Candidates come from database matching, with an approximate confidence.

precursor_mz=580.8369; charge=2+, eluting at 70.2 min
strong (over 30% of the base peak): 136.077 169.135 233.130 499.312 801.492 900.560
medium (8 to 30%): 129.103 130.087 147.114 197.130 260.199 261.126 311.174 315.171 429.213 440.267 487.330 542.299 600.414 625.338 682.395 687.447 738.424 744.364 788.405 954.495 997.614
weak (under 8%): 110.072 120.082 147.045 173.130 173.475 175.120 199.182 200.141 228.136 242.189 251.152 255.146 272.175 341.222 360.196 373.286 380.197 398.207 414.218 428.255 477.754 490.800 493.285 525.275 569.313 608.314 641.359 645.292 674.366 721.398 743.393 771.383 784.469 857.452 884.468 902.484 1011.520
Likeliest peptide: YPVNSINILK
Certainty: 0.99
Alternatives: none in contention
Mods: none
Monoisotopic mass: 1159.6601 Da
Matched intensity: 77%
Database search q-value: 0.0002
Measured neutral mass: 1159.659 Da
Annotated peaks: 147.114 [y1]; 260.199 [y2]; 373.286 [y3]; 487.330 [y4]; 600.414 [y5]; 687.447 [y6]; 801.492 [y7]; 900.560 [y8]; 997.614 [y9]; 499.312 [y9++]; 261.126 [b2]; 360.196 [b3]; 788.405 [b7]; 129.103 [y1-H2O]; 130.087 [y1-NH3]; 242.189 [y2-H2O]; 784.469 [y7-NH3]; 490.800 [y9-NH3++]; 771.383 [b7-NH3]; 884.468 [b8-NH3]; 233.130 [a2]; 169.135 [internal PV-CO]; 197.130 [internal PV]; 200.141 [internal IN-CO]; 228.136 [internal IN]; 311.174 [internal PVN]; 315.171 [internal NSI]; 341.222 [internal INI]; 398.207 [internal PVNS]; 428.255 [internal SINI]; 429.213 [internal NSIN]; 625.338 [internal PVNSIN]; 136.077 [imm. Y]

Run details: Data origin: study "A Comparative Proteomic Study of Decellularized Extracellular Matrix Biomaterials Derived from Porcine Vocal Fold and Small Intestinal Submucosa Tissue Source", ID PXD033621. The sample comes from Sus scrofa. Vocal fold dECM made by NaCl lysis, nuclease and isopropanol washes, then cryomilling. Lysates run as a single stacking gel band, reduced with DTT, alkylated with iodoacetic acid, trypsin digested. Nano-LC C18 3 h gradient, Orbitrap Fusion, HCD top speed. Recorded for this sample: material: small intestinal submucosa; treatment: decellularized (commercial). The protein sample was treated with trypsin for digestion. Tandem mass spectra were obtained on Orbitrap Fusion.